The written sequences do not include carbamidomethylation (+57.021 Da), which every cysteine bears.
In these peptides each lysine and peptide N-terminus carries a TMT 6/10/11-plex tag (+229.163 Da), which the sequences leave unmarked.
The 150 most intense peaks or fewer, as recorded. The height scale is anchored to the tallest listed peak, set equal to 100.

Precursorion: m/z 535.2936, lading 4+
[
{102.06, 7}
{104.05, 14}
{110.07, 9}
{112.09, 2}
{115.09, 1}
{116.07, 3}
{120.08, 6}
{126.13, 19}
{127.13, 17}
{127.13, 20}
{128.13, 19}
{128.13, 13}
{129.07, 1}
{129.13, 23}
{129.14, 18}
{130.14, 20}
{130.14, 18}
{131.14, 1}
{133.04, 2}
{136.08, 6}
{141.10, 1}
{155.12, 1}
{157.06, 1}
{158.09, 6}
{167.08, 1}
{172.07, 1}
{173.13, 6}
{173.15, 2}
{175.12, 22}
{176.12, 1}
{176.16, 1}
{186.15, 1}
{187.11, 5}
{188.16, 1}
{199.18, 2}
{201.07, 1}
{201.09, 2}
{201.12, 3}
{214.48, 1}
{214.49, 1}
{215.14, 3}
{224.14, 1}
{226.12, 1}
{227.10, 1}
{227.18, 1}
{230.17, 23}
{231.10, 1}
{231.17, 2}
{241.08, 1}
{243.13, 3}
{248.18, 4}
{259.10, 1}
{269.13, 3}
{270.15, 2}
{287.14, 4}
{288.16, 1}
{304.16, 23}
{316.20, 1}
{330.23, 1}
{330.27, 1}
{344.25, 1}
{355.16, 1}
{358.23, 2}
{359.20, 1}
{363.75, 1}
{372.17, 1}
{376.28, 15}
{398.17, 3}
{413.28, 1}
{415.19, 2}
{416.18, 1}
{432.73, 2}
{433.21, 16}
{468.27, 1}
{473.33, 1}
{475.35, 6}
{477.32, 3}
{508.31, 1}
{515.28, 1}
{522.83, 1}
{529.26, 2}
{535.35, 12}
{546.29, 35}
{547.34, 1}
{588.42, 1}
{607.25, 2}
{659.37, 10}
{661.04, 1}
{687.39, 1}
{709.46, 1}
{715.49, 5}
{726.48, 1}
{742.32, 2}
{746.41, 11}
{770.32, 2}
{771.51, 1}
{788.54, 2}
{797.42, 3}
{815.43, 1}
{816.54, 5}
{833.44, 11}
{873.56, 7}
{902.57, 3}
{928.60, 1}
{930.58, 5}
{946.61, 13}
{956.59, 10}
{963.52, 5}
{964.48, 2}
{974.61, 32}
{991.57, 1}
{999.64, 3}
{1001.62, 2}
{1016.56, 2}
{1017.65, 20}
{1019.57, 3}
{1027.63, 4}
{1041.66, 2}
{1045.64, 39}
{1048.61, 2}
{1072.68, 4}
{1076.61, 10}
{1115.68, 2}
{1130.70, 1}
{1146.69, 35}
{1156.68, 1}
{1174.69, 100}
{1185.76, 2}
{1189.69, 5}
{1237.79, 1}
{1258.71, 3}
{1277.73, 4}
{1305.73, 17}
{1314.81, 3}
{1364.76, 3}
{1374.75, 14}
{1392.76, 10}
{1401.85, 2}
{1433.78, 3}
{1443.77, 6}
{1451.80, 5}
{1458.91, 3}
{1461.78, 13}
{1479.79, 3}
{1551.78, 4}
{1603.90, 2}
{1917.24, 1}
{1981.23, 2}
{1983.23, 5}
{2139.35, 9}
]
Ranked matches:
1) QKTGTAEMSSILEER 99%
Modified residues: only the fixed ones | Theoretical neutral mass: 2137.1455 Da | Matched intensity: 76% | Source protein: ATP synthase F(1) complex subunit alpha, mitochondrial (ATP5F1A, P25705) | Protein's organism: Homo sapiens | Specificity: one end was not made by the enzyme
Peak assignments:
y1	175.12
y2	304.16
y3	433.21
y4	546.29
y5	659.37
y6	746.41
y7	833.44
y8	964.48
b1	358.23
b2	715.49
b3	816.54
b4	873.56
b5	974.61
b6	1045.64
b7	1174.69
b8	1305.73
b9	1392.76
b10	1479.79
y1-NH3	158.09
y2-NH3	287.14
y3-H2O	415.19
y3-NH3	416.18
y4-NH3	529.26
y7-H2O	815.43
b5-H2O	956.59
b6-H2O	1027.63
b7-H2O	1156.68
b9-H2O	1374.75
b10-H2O	1461.78
a1	330.23
a3	788.54
a5	946.61
a6	1017.65
a7	1146.69
a8	1277.73
a9	1364.76
a10	1451.80
SI-CO internal	173.13
IL-CO internal	199.18
AE internal	201.09
SI internal	201.12
LE-CO internal	215.14
IL internal	227.18
EE-CO internal	231.10
EE-H2O internal	241.08
LE internal	243.13
EE internal	259.10
SSI-H2O internal	270.15
SSI internal	288.16
LEE internal	372.17
imm. E	102.06
imm. M	104.05
imm. R-NH3	112.09
cleaved tag	230.17
reporter	126.13
reporter	127.13
reporter	127.13
reporter	128.13
reporter	128.13
reporter	129.13
reporter	129.14
reporter	130.14
reporter	130.14
reporter	131.14
y1 iso1	176.12
cleaved tag iso1	231.17

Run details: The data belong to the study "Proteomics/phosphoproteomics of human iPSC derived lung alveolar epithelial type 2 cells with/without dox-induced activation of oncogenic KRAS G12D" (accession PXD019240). The sample comes from Homo sapiens. Experimental condition: strain: iPSC line with NKX2-1 GFP and SFTPC tdTomato reporters; material: iPSC-derived alveolar epithelial type 2 cells; genotype: doxycycline-inducible KRAS G12D in AAVS1; extract: whole proteome; tmt mix: doxycycline vs vehicle. Peptides were generated by digestion with trypsin. Note that the instrument was Q Exactive HF-X. Charge deconvolution was applied to those fragments whose charge was readable.